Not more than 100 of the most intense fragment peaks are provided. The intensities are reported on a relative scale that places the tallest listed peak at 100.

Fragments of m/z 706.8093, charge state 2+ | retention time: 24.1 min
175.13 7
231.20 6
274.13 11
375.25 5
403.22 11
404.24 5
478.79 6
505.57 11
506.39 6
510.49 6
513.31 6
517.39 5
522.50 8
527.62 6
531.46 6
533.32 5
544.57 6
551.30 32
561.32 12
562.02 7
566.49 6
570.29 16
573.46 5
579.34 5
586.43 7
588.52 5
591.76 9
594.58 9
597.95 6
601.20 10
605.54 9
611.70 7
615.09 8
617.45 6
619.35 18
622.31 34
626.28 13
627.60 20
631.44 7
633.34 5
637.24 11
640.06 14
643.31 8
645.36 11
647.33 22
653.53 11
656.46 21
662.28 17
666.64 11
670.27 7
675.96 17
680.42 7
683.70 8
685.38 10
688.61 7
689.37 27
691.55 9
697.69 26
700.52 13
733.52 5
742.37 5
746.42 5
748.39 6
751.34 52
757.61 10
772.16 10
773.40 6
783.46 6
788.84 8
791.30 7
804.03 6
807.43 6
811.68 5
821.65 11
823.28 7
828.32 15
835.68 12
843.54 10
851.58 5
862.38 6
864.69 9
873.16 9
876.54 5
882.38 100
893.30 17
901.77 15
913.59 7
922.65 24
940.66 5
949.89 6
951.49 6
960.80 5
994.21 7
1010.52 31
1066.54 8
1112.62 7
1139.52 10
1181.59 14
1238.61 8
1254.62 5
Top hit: TGDEKMEAFNDR
Chance of being right: 0.99
Modifications: none; Molecular formula: C57H89N17O23S; Precursor error: +0.2 ppm; Share of listed intensity explained: 38%; Bonds covered: 10 of 11; Order not shown by the fragments: N10-D11
Fragment ions:
* 882.38 = y_7+
* 751.34 = y_6+
* 622.31 = y_5+
* 551.30 = y_4+
* 1010.52 = y_8+
* 697.69 = p-H2O++
* 656.46 = y_11++
* 662.28 = b_6+
* 570.29 = y_9++
* 403.22 = b_4+
* 274.13 = b_3+
* 645.36 = b_6-NH3+
* 1139.52 = y_9+
* 1238.61 = b_11+
* 175.13 = y_1+
* 791.30 = b_7+
* 862.38 = b_8+
* 513.31 = b_5-H2O+
* 1254.62 = y_10+
* 375.25 = a_4+
* 533.32 = y_4-H2O+
* 404.24 = y_3+

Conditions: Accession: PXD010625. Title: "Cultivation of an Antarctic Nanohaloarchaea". Enzymatic digestion was performed using trypsin. Run on Orbitrap Fusion Lumos. The fragment scans are low resolution (about ±0.5 m/z).